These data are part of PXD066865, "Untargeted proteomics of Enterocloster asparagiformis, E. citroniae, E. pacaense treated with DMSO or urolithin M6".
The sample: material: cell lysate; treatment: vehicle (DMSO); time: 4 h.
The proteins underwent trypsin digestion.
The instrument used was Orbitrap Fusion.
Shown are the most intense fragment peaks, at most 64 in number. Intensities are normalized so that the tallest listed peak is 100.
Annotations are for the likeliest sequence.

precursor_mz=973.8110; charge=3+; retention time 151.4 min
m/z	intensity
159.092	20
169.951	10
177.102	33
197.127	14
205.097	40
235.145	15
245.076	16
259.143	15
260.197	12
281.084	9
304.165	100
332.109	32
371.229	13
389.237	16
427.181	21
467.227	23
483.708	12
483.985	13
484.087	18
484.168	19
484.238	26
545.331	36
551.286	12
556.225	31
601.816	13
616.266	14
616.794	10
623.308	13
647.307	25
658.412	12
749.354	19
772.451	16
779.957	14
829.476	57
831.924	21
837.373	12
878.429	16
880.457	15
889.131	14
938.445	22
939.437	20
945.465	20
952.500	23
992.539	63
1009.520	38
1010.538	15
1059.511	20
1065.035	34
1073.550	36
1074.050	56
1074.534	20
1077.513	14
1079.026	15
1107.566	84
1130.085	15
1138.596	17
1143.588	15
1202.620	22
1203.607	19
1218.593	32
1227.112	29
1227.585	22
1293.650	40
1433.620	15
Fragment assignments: 260.197 y2 +LK, 389.237 y3 +E, 545.331 y5 +GV, 658.412 y6 +L, 772.451 y7 +N, 829.476 y8 +G, 992.539 y9 +Y, 1107.566 y10 +D, 1293.650 y11 +W, 1227.112 y23++, 205.097 b2 +GF, 304.165 b3 +V, 467.227 b4 +Y, 837.373 b8, 371.229 y3-H2O, 1218.593 y23-NH3++, 177.102 a2, 484.238 internal PGSEI, 159.092 Imm-W
Hits: {"GFVYPGSEIYGGLANTWDYGNLGVELK": "99%"}
PTMs: none; Molecular formula: C136H195N31O41; Calculated monoisotopic mass: 2918.4127 Da; Mass error: -0.5 ppm; Intensity explained: 43%; Backbone bonds with an ion: 13 of 26; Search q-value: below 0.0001; Order not fixed by the main ion series: G1-F2, P5-E8, I9-T16, G23-V24, L26-K27